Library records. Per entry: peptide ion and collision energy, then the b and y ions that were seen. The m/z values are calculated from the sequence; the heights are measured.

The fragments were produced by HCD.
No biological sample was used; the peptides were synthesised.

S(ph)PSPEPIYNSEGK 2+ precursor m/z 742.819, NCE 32
* 907.452 <1000> y8
* 1133.547 <540> y10
* 265.058 <400> b2
* 697.315 <280> y6
* 454.230 <210> y8++
* 204.134 <180> y2
* 352.090 <140> b3
* 534.252 <140> y5
* 567.277 <130> y10++
* 420.209 <100> y4
* 1036.495 <100> y9
* 147.113 <60> y1
* 810.399 <50> y7
* 333.177 <40> y3
* 1220.579 <40> y11
* 578.186 <20> b5
* 659.320 <20> y12++
* 518.751 <10> y9++
* 610.793 <10> y11++

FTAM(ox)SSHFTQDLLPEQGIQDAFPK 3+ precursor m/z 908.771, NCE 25
* 1229.616 <1000> y11
* 615.312 <920> y11++
* 635.264 <730> b11++
* 1495.689 <360> b13
* 691.806 <290> b12++
* 244.166 <210> y2
* 875.462 <130> y8
* 1382.604 <130> b12
* 748.348 <100> b13++
* 1269.521 <100> b11
* 671.854 <90> y12++
* 1003.521 <90> y9
* 705.357 <60> y6
* 391.234 <50> y3
* 1132.563 <50> y10
* 462.271 <40> y4
* 577.298 <40> y5
* 1342.700 <40> y12
* 818.441 <30> y7
* 925.387 <30> b8
* 1154.494 <30> b10
* 577.750 <20> b10++
* 1026.435 <20> b9
* 1241.073 <20> b22++
* 147.113 <10> y1
* 502.264 <10> y9++
* 953.936 <10> b17++

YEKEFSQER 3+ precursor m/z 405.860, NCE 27
* 519.252 <1000> y4
* 432.220 <720> y3
* 795.363 <650> y6
* 462.233 <610> y7++
* 666.321 <590> y5
* 304.162 <480> y2
* 526.754 <430> y8++
* 175.119 <380> y1
* 550.251 <170> b4
* 293.113 <160> b2
* 260.130 <70> y4++
* 697.319 <60> b5
* 421.208 <40> b3
* 275.629 <30> b4++
* 216.614 <20> y3++
* 333.664 <20> y5++
* 392.679 <20> b6++

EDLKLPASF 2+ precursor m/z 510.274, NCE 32
* 166.086 <1000> y1
* 253.118 <630> y2
* 421.208 <250> y4
* 599.340 <150> b5
* 245.077 <120> b2
* 767.430 <90> b7
* 662.387 <80> y6
* 534.292 <70> y5
* 775.471 <60> y7
* 854.462 <60> b8
* 486.256 <50> b4
* 358.161 <40> b3
* 324.155 <20> y3
* 384.219 <20> b7++
* 696.393 <20> b6
* 890.498 <10> y8

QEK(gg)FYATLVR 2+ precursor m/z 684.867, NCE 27
* 722.420 <1000> y6
* 869.488 <900> y7
* 559.356 <640> y5
* 488.319 <360> y4
* 556.317 <280> y8++
* 1111.626 <280> y8
* 175.119 <230> y1
* 387.271 <170> y3
* 500.246 <150> b3
* 258.108 <100> b2
* 274.187 <100> y2
* 1240.668 <50> y9
* 620.838 <40> y9++
* 810.378 <30> b5

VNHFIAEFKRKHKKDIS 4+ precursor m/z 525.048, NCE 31
* 628.692 <1000> y15+++
* 666.706 <467> y16+++
* 429.595 <433> y10+++
* 583.005 <333> y14+++
* 643.888 <300> y10++
* 743.928 <300> y12++
* 106.050 <233> y1
* 496.288 <233> y12+++
* 110.071 <200> immonium H
* 351.178 <200> b3
* 708.410 <200> y11++
* 214.119 <167> b2
* 664.715 <167> b16+++
* 498.246 <133> b4
* 570.354 <133> y9++
* 874.004 <133> y14++
* 533.982 <100> y13+++
* 611.330 <100> b5
* 627.020 <100> b15+++
* 800.470 <100> y13++
* 219.134 <67> y2
* 364.208 <67> y6++
* 462.256 <67> y4
* 503.281 <67> b12+++
* 590.351 <67> y5
* 682.367 <67> b6
* 811.410 <67> b7
* 472.609 <33> y11+++
* 588.677 <33> b14+++

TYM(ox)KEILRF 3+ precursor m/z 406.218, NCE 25
* 476.768 <1000> y7++
* 558.299 <990> y8++
* 435.271 <570> y3
* 166.086 <480> y1
* 677.398 <290> y5
* 548.355 <270> y4
* 805.493 <250> y6
* 403.250 <140> y6++
* 265.118 <90> b2
* 322.187 <80> y2
* 669.291 <80> b5
* 335.149 <60> b5++
* 218.139 <30> y3++

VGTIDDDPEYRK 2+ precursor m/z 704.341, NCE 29
* 692.373 <1000> y5
* 1037.453 <629> y8
* 654.807 <303> y11++
* 258.145 <236> b3
* 922.427 <225> y7
* 807.400 <191> y6
* 626.296 <169> y10++
* 575.772 <157> y9++
* 466.277 <146> y3
* 1150.537 <135> y9
* 716.310 <90> b7
* 157.097 <67> b2
* 519.230 <67> y8++
* 1308.607 <67> y11
* 303.214 <45> y2
* 486.256 <45> b5
* 1251.585 <34> y10
* 147.113 <22> y1
* 371.229 <22> b4
* 461.717 <22> y7++
* 601.283 <22> b6
* 631.288 <22> b11++
* 404.203 <11> y6++
* 595.320 <11> y4
* 1261.570 <11> b11

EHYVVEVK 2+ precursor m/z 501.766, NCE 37
* 267.109 <1000> b2
* 147.113 <827> y1
* 430.172 <716> b3
* 246.181 <605> y2
* 375.224 <284> y3
* 529.241 <271> b4
* 628.309 <259> b5
* 736.424 <235> y6
* 474.292 <222> y4
* 573.361 <148> y5
* 437.245 <136> y7++
* 757.352 <86> b6

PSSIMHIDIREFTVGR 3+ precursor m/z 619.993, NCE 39
* 489.280 <1000> y8++
* 175.119 <510> y1
* 880.959 <330> y15++
* 737.385 <310> y12++
* 671.865 <280> y11++
* 837.443 <260> y14++
* 603.336 <150> y10++
* 708.367 <150> y6
* 579.325 <140> y5
* 185.092 <130> b2
* 272.124 <130> b3
* 977.553 <130> y8
* 546.793 <80> y9++
* 232.140 <70> y2
* 793.927 <70> y13++
* 385.208 <50> b4
* 432.257 <50> y4

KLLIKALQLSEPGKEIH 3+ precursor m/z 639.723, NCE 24
* 680.373 <1000> y6
* 156.077 <720> y1
* 340.690 <560> y6++
* 838.491 <560> y15++
* 895.033 <440> y16++
* 881.545 <410> b16++
* 619.398 <380> b11++
* 896.447 <300> y8
* 242.186 <290> b2
* 825.003 <280> b15++
* 269.161 <230> y2
* 468.354 <220> b4
* 781.949 <200> y14++
* 725.407 <180> y13++
* 661.359 <130> y12++
* 355.270 <120> b3
* 809.415 <110> y7
* 1009.531 <110> y9
* 448.727 <100> y8++
* 454.818 <100> b8++
* 511.360 <100> b9++
* 554.876 <90> b10++
* 780.571 <90> b7
* 1237.788 <90> b11
* 908.629 <80> b8
* 505.269 <70> y9++
* 569.299 <70> y10++
* 625.841 <70> y11++
* 583.320 <60> y5
* 398.203 <50> y3
* 526.298 <40> y4
* 596.449 <40> b5
* 1021.713 <40> b9
* 390.789 <30> b7++
* 667.924 <30> b12++
* 1108.745 <30> b10